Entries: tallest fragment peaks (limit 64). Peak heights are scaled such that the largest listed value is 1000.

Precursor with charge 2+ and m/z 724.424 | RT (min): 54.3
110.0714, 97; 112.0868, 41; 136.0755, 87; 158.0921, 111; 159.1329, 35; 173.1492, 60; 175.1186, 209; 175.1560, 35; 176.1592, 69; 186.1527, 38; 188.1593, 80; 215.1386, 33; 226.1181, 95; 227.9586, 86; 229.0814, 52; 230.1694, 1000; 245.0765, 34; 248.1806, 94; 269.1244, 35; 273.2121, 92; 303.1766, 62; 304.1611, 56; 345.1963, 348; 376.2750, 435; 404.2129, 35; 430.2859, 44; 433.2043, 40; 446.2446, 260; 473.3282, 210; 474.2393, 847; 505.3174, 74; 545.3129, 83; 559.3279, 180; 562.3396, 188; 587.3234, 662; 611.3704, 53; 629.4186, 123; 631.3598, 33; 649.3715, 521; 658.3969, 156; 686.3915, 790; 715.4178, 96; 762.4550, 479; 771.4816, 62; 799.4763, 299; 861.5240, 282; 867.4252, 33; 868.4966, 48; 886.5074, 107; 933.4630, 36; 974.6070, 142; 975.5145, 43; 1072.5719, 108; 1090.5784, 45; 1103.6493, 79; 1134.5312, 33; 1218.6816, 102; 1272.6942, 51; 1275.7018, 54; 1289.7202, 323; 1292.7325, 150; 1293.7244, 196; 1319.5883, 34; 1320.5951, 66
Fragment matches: whole tag (230.1694), b1 (345.1963), y1 (376.2750), a2 (446.2446), b2 (474.2393), y2 (505.3174), y3-NH3 (545.3129), a3 (559.3279), y3 (562.3396), b3 (587.3234), y4-H2O (631.3598), y4 (649.3715), a4 (658.3969), b4 (686.3915), parent-H2O++ (715.4178), y5 (762.4550), a5 (771.4816), b5 (799.4763), y6 (861.5240), b6-H2O (868.4966), b6 (886.5074), y7 (974.6070), b8 (1072.5719), y8 (1103.6493)
Best match: [TMT6plex]-DEIVISGEK[TMT6plex] (prob. 99%)
Bond coverage: 8 of 8; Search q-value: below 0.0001; Neutral mass: 1446.833 Da; Order taken from the database: none

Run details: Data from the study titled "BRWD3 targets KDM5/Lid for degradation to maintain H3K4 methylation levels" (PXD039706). Sample species: Drosophila melanogaster. Sample conditions: material: embryos; time: 18-24 h after egg laying; extract: anti-HA immunoprecipitation; mixed conditions: BRWD3-HA IP and Oregon-R control IP, 3 replicates each. The peptides result from digestion with trypsin. Instrument used: Orbitrap Fusion. Fragmentation used: HCD.